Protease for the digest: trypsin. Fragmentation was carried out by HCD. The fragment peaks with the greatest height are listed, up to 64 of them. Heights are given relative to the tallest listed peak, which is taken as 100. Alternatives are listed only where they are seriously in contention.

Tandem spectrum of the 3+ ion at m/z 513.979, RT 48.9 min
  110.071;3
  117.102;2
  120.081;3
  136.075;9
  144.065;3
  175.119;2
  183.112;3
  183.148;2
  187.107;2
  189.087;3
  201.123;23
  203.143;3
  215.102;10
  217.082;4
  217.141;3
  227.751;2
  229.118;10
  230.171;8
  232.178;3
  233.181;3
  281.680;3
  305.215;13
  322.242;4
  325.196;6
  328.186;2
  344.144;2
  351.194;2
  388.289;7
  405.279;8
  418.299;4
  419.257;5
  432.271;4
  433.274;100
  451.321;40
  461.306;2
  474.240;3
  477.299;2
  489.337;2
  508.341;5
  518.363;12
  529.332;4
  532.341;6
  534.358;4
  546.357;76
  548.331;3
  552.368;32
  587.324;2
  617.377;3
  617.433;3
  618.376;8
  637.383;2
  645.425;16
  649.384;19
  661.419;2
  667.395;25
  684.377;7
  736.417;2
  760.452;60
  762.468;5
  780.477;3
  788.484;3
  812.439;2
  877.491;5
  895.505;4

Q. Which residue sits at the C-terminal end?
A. Residue: lysine (K).

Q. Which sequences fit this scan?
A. {"(+304.21)-QIVDLDTK(+304.21)": 0.99}

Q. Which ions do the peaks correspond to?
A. b1 at 433.274, b2 at 546.357, b4 at 760.452, y1 at 451.321, y2 at 552.368, y3 at 667.395, internal DL-CO at 201.123, y3-H2O at 649.384, b3 at 645.425, intact tag at 305.215, a2 at 518.363, internal DL at 229.118, internal VD at 215.102, a1 at 405.279, y3-H2O++ at 325.196, y4-H2O at 762.468, y5-H2O at 877.491, internal DT at 217.082, y2-H2O at 534.358, y5 at 895.505, b2-NH3 at 529.332, internal DT-CO at 189.087, a3 at 617.433, y4 at 780.477, internal DLD at 344.144, internal IVD at 328.186, internal VD-CO at 187.107